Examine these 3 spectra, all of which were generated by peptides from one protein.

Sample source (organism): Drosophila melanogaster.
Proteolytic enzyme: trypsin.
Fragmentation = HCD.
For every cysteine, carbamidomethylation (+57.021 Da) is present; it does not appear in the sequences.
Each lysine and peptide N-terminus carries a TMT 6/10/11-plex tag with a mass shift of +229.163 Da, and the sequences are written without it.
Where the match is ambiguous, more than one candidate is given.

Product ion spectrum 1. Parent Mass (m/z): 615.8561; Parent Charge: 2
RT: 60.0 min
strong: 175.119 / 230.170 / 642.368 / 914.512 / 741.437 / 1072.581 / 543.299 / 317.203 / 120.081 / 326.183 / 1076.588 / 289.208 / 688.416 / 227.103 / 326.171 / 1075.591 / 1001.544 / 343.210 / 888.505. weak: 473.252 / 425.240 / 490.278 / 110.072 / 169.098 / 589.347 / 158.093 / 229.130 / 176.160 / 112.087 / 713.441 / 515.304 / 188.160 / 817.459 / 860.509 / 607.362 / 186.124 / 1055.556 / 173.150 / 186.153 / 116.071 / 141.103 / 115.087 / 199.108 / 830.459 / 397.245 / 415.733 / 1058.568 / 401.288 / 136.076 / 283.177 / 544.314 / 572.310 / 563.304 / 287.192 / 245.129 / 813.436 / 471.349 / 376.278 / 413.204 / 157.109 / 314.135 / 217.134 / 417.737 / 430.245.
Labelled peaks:
m/z 175.119: y1 +R
m/z 343.210: y3 +PA
m/z 490.278: y4 +F
m/z 589.347: y5 +V
m/z 688.416: y6 +V
m/z 817.459: y7 +E
m/z 914.512: y8 +P
m/z 317.203: b1 +S
m/z 543.299: b3 +PE
m/z 642.368: b4 +V
m/z 741.437: b5 +V
m/z 888.505: b6 +F
m/z 157.109: y1-H2O
m/z 158.093: y1-NH3
m/z 229.130: y2-NH3
m/z 326.183: y3-NH3
m/z 473.252: y4-NH3
m/z 289.208: a1
m/z 515.304: a3
m/z 713.441: a5
m/z 860.509: a6
m/z 141.103: int. PA-CO
m/z 169.098: int. PA
m/z 199.108: int. PE-CO
m/z 217.134: int. FP-CO
m/z 227.103: int. PE
m/z 245.129: int. FP
m/z 326.171: int. PEV
m/z 425.240: int. PEVV
m/z 572.310: int. PEVVF
m/z 112.087: immonium R-NH3
m/z 120.081: immonium F
m/z 230.170: intact tag
Putative peptide: SPEVVFPAR
Confidence: very strong, 99%

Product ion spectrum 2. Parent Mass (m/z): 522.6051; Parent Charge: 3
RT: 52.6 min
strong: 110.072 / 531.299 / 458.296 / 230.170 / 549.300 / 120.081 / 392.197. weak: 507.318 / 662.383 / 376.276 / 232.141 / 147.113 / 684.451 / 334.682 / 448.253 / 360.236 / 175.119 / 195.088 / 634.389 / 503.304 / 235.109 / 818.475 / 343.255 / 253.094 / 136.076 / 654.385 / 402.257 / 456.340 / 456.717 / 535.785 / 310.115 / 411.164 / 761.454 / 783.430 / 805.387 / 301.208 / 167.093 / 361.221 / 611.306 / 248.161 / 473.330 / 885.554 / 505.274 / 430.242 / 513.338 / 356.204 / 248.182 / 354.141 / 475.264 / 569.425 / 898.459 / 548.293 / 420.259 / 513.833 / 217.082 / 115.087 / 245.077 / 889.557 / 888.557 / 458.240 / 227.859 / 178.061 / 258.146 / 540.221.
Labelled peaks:
m/z 376.276: y1 +K
m/z 507.318: y2 +M
m/z 654.385: y3 +F
m/z 783.430: y4 +E
m/z 898.459: y5 +D
m/z 301.208: b1 +A
m/z 402.257: b2 +T
m/z 531.299: b3 +E
m/z 334.682: b4^2 +H
m/z 392.197: b5^2 +D
m/z 456.717: b6^2 +E
m/z 503.304: a3
m/z 217.082: int. DE-CO
m/z 245.077: int. DE
m/z 253.094: int. HD
m/z 110.072: immonium H
m/z 120.081: immonium F
m/z 230.170: intact tag
Putative peptide: ATEHDEFMK
Confidence: very strong, 99%

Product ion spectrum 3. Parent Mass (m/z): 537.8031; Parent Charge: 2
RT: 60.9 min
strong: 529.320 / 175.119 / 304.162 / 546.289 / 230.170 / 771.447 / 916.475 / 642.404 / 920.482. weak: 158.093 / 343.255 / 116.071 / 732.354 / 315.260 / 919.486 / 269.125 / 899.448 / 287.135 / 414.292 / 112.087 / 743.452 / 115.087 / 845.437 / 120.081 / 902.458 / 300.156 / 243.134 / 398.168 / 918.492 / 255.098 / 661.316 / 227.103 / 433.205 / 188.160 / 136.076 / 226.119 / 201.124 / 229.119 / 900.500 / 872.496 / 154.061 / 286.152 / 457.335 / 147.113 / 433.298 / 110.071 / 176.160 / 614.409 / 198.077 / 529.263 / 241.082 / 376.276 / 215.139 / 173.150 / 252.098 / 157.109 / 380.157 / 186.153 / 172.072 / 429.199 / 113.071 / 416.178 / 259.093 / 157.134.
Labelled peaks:
m/z 175.119: y1 +R
m/z 304.162: y2 +E
m/z 433.205: y3 +E
m/z 546.289: y4 +L
m/z 661.316: y5 +D
m/z 732.354: y6 +A
m/z 343.255: b1 +L
m/z 414.292: b2 +A
m/z 529.320: b3 +D
m/z 642.404: b4 +L
m/z 771.447: b5 +E
m/z 157.109: y1-H2O
m/z 158.093: y1-NH3
m/z 286.152: y2-H2O
m/z 287.135: y2-NH3
m/z 416.178: y3-NH3
m/z 529.263: y4-NH3
m/z 315.260: a1
m/z 614.409: a4
m/z 743.452: a5
m/z 201.124: int. DL-CO
m/z 215.139: int. LE-CO
m/z 229.119: int. DL
m/z 241.082: int. EE-H2O
m/z 243.134: int. LE
m/z 259.093: int. EE
m/z 300.156: int. ADL
m/z 429.199: int. ADLE
m/z 112.087: immonium R-NH3
m/z 230.170: intact tag
Putative peptide: LADLEER
Confidence: very strong, 99%

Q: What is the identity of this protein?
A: Small ribosomal subunit protein uS9m (mRpS9, Q8SXF0).

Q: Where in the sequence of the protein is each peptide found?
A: ATEHDEFMK (66-74), SPEVVFPAR (126-134), LADLEER (171-177).

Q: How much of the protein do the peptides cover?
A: Coverage 6% (25/395 residues).